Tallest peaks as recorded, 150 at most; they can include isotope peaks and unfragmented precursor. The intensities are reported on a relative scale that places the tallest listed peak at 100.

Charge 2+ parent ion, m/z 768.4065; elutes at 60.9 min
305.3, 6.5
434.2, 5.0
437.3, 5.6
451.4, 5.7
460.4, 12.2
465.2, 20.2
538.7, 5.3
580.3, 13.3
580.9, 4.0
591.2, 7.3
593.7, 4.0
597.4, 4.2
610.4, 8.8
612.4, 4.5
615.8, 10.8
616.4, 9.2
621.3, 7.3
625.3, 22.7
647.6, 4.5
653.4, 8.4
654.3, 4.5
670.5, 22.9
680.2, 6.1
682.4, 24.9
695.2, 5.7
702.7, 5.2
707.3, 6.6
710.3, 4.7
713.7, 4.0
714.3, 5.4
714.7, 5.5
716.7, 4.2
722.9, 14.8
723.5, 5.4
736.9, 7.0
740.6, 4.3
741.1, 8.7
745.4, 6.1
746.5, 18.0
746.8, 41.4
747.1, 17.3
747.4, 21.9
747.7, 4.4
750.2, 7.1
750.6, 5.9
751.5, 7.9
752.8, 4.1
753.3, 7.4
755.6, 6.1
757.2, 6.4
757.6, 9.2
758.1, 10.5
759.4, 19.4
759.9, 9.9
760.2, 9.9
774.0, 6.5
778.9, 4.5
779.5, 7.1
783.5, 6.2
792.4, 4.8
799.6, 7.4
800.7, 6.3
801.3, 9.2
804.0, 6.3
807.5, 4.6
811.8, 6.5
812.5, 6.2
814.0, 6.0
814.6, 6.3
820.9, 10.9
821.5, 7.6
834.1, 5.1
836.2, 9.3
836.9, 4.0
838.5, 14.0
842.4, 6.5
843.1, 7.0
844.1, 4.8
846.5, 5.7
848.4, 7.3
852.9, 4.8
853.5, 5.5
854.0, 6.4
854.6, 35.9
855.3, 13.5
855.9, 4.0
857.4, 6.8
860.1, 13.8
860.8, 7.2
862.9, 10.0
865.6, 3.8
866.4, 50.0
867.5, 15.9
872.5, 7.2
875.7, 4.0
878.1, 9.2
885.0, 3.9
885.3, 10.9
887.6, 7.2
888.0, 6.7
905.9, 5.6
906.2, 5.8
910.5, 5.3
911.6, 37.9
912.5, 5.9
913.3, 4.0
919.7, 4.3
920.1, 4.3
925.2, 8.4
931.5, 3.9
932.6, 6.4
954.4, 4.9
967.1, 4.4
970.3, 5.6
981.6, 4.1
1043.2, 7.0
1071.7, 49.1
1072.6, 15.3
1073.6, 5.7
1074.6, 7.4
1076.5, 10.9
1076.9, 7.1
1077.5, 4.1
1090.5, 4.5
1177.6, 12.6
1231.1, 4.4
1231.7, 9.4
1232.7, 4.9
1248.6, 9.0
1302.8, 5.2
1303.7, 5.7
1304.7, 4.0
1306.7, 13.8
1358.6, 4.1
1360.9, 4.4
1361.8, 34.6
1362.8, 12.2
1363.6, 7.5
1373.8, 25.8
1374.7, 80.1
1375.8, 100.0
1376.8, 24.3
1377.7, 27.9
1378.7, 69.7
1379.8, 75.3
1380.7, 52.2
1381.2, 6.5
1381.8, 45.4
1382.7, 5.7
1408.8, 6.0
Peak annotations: 437.3 is a1, 460.4 is y4, 465.2 is b1, 597.4 is a2, 625.3 is b2, 670.5 is y6, 682.4 is b3, 757.6 is y7, 759.4 is precursor-H2O^2+, 779.5 is b4, 854.6 is y8, 866.4 is b5, 867.5 is b5 13C, 911.6 is y9, 912.5 is y9 13C, 1071.7 is y10, 1072.6 is y10 13C, 1076.5 is b7, 1177.6 is b8, 1248.6 is b9, 1361.8 is b10, 1362.8 is b10 13C
Call: (tmtpro)-C(cam)C(cam)GPSPLTAIR (0.99)
PTMs: a TMTpro tag on the N-terminus, carbamidomethylation on C1 and carbamidomethylation on C2; Elemental formula: C58[13C]7H111N17[15N]2O19S2; Calculated monoisotopic mass: 1534.7921 Da; Error: +4.2 ppm; Bonds covered: 9 of 10; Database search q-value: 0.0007; Neutral mass: 1534.798 Da; Peptide ends: one end was not made by the enzyme; Residues whose order the peaks leave open: P6-L7

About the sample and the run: organism=Macaca mulatta. Experimental condition: run type: fraction series; material: seminal fluid; mixed conditions: pre-THC, moderate THC, heavy THC and post-discontinuation samples plus pooled reference. The protease used was trypsin. The experiment used Orbitrap Fusion as its mass spectrometer. The fragment scans are low resolution (about ±0.5 m/z).